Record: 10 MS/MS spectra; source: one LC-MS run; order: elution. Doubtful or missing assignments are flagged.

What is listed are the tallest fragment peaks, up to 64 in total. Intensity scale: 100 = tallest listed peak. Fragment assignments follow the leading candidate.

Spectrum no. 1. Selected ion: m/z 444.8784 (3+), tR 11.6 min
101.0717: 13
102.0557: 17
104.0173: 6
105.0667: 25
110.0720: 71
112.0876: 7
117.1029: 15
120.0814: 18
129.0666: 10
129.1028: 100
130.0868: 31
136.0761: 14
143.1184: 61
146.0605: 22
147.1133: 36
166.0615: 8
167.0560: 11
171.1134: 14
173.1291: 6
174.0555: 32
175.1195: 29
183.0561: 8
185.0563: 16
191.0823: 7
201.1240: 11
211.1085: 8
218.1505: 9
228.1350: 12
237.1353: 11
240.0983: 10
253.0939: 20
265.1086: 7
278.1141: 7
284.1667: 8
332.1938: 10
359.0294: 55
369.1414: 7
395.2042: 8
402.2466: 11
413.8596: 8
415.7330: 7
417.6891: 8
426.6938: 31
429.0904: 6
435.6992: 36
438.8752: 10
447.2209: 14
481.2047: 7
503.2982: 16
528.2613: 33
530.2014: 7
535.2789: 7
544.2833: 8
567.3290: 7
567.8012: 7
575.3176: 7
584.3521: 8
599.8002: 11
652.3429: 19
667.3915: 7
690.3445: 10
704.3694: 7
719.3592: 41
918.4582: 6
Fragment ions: 147.1133 [y1+ +K], 218.1505 [y2+ +A], 332.1938 [y3+ +N], 447.2209 [y4+ +D], 575.3176 [y5+ +K], 690.3445 [y6+ +D], 918.4582 [y8+ +DI], 528.2613 [y9++ +H], 278.1141 [b2+ +SW[+3.9949]], 530.2014 [b4+ +HD], 129.1028 [y1-H2O+], 130.0868 [y1-NH3+], 201.1240 [y2-NH3+], 438.8752 [precursor-H2O+++], 481.2047 [internal HDID], 110.0720 [imm. H]
Best hit: SW[+3.9949]HDIDKDNAK (highly likely)
Error: +2.1 ppm; Organism: Homo sapiens

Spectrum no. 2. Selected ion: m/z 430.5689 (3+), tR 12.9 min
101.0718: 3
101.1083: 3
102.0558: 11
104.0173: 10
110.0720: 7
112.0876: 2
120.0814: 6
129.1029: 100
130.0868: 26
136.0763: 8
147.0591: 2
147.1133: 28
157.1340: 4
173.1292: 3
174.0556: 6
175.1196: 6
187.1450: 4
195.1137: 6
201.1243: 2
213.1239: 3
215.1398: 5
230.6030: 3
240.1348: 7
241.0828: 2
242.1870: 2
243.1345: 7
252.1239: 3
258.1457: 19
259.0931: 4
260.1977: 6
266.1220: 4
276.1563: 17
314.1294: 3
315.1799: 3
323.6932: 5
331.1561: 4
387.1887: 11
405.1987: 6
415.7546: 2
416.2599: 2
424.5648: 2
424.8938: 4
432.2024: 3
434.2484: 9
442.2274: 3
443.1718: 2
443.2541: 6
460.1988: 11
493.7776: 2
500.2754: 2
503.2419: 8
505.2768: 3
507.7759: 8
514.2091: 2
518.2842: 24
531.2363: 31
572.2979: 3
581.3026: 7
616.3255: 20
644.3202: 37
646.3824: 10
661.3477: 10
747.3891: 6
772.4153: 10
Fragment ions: 147.1133 [y1+ +K], 276.1563 [y2+ +E], 405.1987 [y3+ +E], 518.2842 [y4+ +L], 646.3824 [y5+ +K], 323.6932 [y5++], 415.7546 [y7++ +AL], 331.1561 [b2+ +C[+57.0215]R[+14.0157]], 460.1988 [b3+ +E], 230.6030 [b3++], 531.2363 [b4+ +A], 266.1220 [b4++], 644.3202 [b5+ +L], 772.4153 [b6+ +K], 443.2541 [b7++ +L], 507.7759 [b8++ +E], 572.2979 [b9++ +E], 129.1029 [y1-H2O+], 130.0868 [y1-NH3+], 258.1457 [y2-H2O+], 387.1887 [y3-H2O+], 500.2754 [y4-H2O+], 315.1799 [y5-NH3++], 314.1294 [b2-NH3+], 443.1718 [b3-NH3+], 514.2091 [b4-NH3+], 434.2484 [b7-H2O++], 432.2024 [a3+], 503.2419 [a4+], 616.3255 [a5+], 424.5648 [precursor-H2O+++], 424.8938 [precursor-NH3+++], 215.1398 [internal LE-CO], 241.0828 [internal EE-H2O], 242.1870 [internal LK], 243.1345 [internal LE], 259.0931 [internal EE], 101.1083 [imm. K], 102.0558 [imm. E], 416.2599 [y7++ iso1]
Best hit: C[+57.0215]R[+14.0157]EALKLEEK (highly likely)
Error: +3.1 ppm; Organism: Homo sapiens

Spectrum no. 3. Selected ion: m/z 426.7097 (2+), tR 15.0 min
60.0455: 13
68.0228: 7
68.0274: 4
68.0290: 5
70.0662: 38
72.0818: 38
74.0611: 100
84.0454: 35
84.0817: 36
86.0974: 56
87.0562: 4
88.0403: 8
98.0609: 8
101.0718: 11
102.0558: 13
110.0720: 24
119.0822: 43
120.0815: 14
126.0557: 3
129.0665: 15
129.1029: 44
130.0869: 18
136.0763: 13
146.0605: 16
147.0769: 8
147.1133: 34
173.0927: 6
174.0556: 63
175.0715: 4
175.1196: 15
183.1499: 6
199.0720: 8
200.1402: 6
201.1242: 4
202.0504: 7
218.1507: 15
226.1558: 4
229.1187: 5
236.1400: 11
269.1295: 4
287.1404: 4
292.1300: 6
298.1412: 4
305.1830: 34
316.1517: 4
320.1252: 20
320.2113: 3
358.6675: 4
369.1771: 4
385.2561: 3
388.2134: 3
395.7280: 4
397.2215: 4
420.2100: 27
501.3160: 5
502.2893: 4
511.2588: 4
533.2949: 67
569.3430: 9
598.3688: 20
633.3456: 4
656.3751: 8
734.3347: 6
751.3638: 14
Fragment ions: 147.1133 [y1+ +K], 218.1507 [y2+ +A], 305.1830 [y3+ +S], 420.2100 [y4+ +D], 533.2949 [y5+ +L], 751.3638 [y6+ +W[+31.9898]], 320.1252 [b2+ +TW[+31.9898]], 129.1029 [y1-H2O+], 130.0869 [y1-NH3+], 200.1402 [y2-H2O+], 201.1242 [y2-NH3+], 734.3347 [y6-NH3+], 74.0611 [a1+], 292.1300 [a2+], 298.1412 [internal LDS-H2O], 316.1517 [internal LDS], 60.0455 [imm. S], 84.0817 [imm. K-NH3], 86.0974 [imm. L/I], 88.0403 [imm. D]
Best hit: TW[+31.9898]LDSAK (highly likely)
Error: +2.8 ppm; Organism: Homo sapiens

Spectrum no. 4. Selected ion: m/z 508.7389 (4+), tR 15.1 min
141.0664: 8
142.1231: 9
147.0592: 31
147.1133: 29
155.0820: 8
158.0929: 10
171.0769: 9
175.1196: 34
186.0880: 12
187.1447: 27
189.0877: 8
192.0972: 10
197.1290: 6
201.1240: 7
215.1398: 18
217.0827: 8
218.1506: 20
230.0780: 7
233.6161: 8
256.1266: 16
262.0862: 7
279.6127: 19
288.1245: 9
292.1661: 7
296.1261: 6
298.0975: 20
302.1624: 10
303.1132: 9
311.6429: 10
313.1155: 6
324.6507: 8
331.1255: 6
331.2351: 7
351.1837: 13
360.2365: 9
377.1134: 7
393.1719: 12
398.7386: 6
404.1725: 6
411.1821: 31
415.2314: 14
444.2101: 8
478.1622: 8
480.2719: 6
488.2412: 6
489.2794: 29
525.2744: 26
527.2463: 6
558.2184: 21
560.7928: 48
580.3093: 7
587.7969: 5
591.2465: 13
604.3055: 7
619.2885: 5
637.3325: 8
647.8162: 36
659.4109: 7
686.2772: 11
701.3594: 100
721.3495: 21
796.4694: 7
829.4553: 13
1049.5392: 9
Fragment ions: 175.1196 [y1+ +R], 360.2365 [y3+ +GK], 489.2794 [y4+ +E], 604.3055 [y5+ +D], 701.3594 [y6+ +P], 351.1837 [y6++], 829.4553 [y7+ +K], 415.2314 [y7++], 1049.5392 [y9+ +GY], 525.2744 [y9++], 560.7928 [y10++ +A], 647.8162 [y11++ +C[+71.0371]], 721.3495 [y12++ +F], 215.1398 [b2+ +IT], 444.2101 [b4+ +DN], 591.2465 [b5+ +M[+15.9949]], 158.0929 [y1-NH3+], 197.1290 [b2-H2O+], 527.2463 [b5-CH4SO+], 187.1447 [a2+], 189.0877 [internal TD-CO], 217.0827 [internal TD], 230.0780 [internal DN], 262.0862 [internal NM[+15.9949]], 292.1661 [internal YK], 303.1132 [internal C[+71.0371]AG], 313.1155 [internal TDN-H2O], 331.1255 [internal TDN], 377.1134 [internal DNM[+15.9949]], 478.1622 [internal TDNM[+15.9949]]
Best hit: ITDNM[+15.9949]FC[+71.0371]AGYKPDEGKR (highly likely)
Error: +3.7 ppm; Organism: Homo sapiens

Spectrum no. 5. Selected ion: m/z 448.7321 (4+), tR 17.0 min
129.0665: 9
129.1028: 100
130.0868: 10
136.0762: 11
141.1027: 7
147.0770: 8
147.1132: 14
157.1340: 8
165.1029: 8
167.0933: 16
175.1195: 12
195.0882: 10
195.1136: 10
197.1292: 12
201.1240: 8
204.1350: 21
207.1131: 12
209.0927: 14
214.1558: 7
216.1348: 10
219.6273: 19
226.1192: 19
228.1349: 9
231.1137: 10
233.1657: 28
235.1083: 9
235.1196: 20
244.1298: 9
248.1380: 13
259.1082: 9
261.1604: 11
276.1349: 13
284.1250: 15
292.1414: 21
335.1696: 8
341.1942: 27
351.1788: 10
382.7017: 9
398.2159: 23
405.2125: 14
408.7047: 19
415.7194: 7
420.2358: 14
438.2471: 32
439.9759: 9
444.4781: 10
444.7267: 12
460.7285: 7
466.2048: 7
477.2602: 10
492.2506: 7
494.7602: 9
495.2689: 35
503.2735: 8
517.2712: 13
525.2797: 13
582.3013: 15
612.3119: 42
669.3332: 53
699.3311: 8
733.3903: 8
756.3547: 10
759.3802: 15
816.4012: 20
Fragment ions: none
Best hit: no peptide assigned

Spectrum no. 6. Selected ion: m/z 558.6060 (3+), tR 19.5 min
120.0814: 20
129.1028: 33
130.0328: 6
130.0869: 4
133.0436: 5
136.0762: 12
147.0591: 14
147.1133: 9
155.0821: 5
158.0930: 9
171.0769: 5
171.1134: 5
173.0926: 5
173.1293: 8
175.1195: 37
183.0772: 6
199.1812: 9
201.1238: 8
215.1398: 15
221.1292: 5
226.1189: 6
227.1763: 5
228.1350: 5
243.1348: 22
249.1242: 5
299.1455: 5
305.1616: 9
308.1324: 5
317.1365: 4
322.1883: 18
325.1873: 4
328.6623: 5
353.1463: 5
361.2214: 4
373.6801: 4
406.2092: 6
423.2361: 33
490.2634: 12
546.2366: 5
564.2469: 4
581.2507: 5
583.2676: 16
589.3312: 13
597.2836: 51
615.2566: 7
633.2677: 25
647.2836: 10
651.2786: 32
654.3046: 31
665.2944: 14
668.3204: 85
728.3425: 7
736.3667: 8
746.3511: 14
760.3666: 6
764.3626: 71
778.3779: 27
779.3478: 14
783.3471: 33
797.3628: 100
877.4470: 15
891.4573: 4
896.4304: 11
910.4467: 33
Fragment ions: 175.1195 [y1+ +R], 322.1883 [y2+ +F], 423.2361 [y3+ +T], 597.2836 [y4+ +C[+71.0371]], 299.1455 [y4++], 668.3204 [y5+ +A], 797.3628 [y6+ +E], 910.4467 [y7+ +L], 564.2469 [b5+], 651.2786 [b6+ +S], 764.3626 [b7+ +L], 877.4470 [b8+ +L], 158.0930 [y1-NH3+], 305.1616 [y2-NH3+], 406.2092 [y3-NH3+], 779.3478 [y6-H2O+], 546.2366 [b5-H2O+], 633.2677 [b6-H2O+], 317.1365 [b6-H2O++], 746.3511 [b7-H2O+], 373.6801 [b7-H2O++], 736.3667 [a7+], 173.1293 [internal SL-CO], 199.1812 [internal LL-CO], 201.1238 [internal SL], 215.1398 [internal LE-CO], 221.1292 [internal TF-CO], 227.1763 [internal LL], 243.1348 [internal LE], 249.1242 [internal TF], 120.0814 [imm. F], 133.0436 [imm. C(cam)]
Best hit: KC[+57.0215]STSSLLEAC[+71.0371]TFR (highly likely)
Error: +2.9 ppm; Organism: Homo sapiens

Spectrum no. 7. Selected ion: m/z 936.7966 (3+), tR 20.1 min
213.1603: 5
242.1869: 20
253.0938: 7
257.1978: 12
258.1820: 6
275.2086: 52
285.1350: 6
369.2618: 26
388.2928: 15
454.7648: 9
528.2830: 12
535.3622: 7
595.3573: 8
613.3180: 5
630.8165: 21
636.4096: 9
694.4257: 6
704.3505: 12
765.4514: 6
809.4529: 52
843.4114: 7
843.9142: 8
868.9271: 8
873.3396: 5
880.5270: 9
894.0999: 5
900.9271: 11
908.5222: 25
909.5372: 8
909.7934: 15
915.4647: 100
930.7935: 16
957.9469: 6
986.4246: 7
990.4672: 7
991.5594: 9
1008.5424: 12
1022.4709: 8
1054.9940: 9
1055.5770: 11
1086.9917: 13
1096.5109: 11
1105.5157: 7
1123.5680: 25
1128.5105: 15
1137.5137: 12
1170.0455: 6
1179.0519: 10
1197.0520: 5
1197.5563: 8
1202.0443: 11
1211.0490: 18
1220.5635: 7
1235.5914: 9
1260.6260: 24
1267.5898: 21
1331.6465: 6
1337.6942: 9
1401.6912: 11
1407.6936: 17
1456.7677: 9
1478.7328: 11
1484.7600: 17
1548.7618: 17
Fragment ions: 275.2086 [y2+ +KK], 388.2928 [y3+ +L], 535.3622 [y4+ +F], 636.4096 [y5+ +T], 765.4514 [y6+ +E], 1008.5424 [y8+ +NE], 1123.5680 [y9+ +D], 1260.6260 [y10+ +H], 630.8165 [y10++], 1407.6936 [y11+ +F], 704.3505 [y11++], 1478.7328 [y12+ +A], 1220.5635 [y20++], 213.1603 [b2+ +LV], 369.2618 [b3+ +R], 595.3573 [b5+ +PE], 694.4257 [b6+ +V], 809.4529 [b7+ +D], 908.5222 [b8+ +V], 454.7648 [b8++], 528.2830 [b9++ +M[+15.9949]], 1401.6912 [b12+ +C[+71.0371]TA], 1548.7618 [b13+ +F], 843.4114 [b14++ +H], 900.9271 [b15++ +D], 957.9469 [b16++ +N], 1022.4709 [b17++ +E], 1086.9917 [b18++ +E], 1137.5137 [b19++ +T], 1211.0490 [b20++ +F], 1267.5898 [b21++ +L], 1331.6465 [b22++ +K], 257.1978 [y2-H2O+], 258.1820 [y2-NH3+], 991.5594 [b9-CH4SO+], 1337.6942 [b12-CH4SO+], 1484.7600 [b13-CH4SO+], 1128.5105 [b19-H2O++], 1202.0443 [b20-H2O++], 880.5270 [a8+], 915.4647 [precursor-CH4SO+++], 930.7935 [precursor-H2O+++], 242.1869 [internal LK], 253.0938 [internal HD], 285.1350 [internal FH], 843.9142 [b14++ iso1]
Best hit: LVRPEVDVM[+15.9949]C[+71.0371]TAFHDNEETFLKK (more likely than not)

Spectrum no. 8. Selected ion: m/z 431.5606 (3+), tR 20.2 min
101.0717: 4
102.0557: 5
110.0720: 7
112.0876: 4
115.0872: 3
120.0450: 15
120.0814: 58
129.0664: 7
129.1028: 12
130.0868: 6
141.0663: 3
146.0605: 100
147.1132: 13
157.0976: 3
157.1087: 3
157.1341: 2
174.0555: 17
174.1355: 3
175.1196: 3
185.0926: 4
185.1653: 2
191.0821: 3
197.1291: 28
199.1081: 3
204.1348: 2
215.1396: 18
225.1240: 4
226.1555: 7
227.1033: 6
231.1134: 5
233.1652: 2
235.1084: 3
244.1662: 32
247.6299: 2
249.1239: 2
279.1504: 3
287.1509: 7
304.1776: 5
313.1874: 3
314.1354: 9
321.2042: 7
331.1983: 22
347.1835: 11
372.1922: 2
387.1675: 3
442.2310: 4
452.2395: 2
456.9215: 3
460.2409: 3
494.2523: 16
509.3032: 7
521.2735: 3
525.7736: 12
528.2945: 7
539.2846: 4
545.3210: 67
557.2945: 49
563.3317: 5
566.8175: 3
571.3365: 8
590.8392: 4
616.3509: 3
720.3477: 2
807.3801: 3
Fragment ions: 147.1132 [y1+ +K], 244.1662 [y2+ +P], 331.1983 [y3+ +S], 460.2409 [y4+ +E], 557.2945 [y5+ +P], 279.1504 [y5++], 452.2395 [y7++ +RW[+3.9949]], 525.7736 [y8++ +F], 129.1028 [y1-H2O+], 130.0868 [y1-NH3+], 226.1555 [y2-H2O+], 313.1874 [y3-H2O+], 157.0976 [y3-H2O++], 442.2310 [y4-H2O+], 539.2846 [y5-H2O+], 225.1240 [b2-H2O+], 372.1922 [b3-H2O+], 528.2945 [b4-H2O+], 102.0557 [a1+], 215.1396 [a2+], 314.1354 [internal PES], 494.2523 [internal FRW[+3.9949]], 112.0876 [imm. R-NH3], 120.0814 [imm. F]
Best hit: EIFRW[+3.9949]PESPK (highly likely)
Error: +3.0 ppm

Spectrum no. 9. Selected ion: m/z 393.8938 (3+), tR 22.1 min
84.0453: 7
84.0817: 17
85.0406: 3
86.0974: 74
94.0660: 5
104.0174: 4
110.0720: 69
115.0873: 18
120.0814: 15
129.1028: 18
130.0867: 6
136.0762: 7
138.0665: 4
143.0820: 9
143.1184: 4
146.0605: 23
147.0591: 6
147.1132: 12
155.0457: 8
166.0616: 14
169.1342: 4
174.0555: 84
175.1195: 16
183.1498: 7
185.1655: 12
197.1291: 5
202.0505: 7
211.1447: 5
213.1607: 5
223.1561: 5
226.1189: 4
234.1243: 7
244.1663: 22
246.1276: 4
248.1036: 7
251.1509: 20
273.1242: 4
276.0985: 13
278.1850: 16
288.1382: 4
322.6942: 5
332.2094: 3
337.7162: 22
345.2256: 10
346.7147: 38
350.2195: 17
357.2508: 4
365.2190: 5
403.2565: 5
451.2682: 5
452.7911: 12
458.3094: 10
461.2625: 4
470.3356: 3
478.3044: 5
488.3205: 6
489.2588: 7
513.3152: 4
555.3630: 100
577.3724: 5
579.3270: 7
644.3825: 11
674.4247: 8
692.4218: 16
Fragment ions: 175.1195 [y1+ +R], 345.2256 [y3+ +GL], 458.3094 [y4+ +L], 555.3630 [y5+ +P], 278.1850 [y5++], 692.4218 [y6+ +H], 346.7147 [y6++], 403.2565 [y7++ +I], 452.7911 [y8++ +V], 276.0985 [b2+ +GW[+31.9898]], 248.1036 [a2+], 183.1498 [internal PL-CO], 185.1655 [internal VI-CO], 211.1447 [internal PL], 213.1607 [internal VI], 223.1561 [internal IH-CO], 251.1509 [internal IH], 350.2195 [internal VIH], 86.0974 [imm. L/I], 110.0720 [imm. H]
Best hit: GW[+31.9898]VIHPLGLR (highly likely)
Error: +3.0 ppm; Organism: Homo sapiens

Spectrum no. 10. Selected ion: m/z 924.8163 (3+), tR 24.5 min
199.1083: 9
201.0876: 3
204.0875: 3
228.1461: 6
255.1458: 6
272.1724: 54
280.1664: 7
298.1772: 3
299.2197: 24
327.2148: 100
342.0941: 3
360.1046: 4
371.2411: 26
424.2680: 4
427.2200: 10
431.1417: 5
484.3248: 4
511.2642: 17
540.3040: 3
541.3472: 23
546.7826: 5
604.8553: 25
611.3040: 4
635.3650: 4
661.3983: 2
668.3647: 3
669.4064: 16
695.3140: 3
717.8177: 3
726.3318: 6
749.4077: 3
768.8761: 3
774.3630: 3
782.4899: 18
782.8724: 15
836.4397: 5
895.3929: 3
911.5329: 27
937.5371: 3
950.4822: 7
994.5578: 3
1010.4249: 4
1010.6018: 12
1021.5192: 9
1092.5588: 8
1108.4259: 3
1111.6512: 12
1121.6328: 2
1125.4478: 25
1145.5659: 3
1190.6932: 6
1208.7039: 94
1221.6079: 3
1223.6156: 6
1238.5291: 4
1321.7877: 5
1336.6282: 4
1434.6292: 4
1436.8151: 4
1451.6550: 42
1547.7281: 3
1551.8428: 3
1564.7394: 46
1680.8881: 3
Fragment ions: none
Best hit: unidentified

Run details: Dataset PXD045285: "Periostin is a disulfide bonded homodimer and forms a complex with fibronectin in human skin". In terms of species, the sample is from Homo sapiens. Conditions of this sample: material: pulmonary fibroblasts; fraction: gel band 7; extract: silver-stained gel band, in-gel tryptic digest. Proteolysis was carried out with trypsin. Fragmentation by HCD; spectra measured on Orbitrap Eclipse.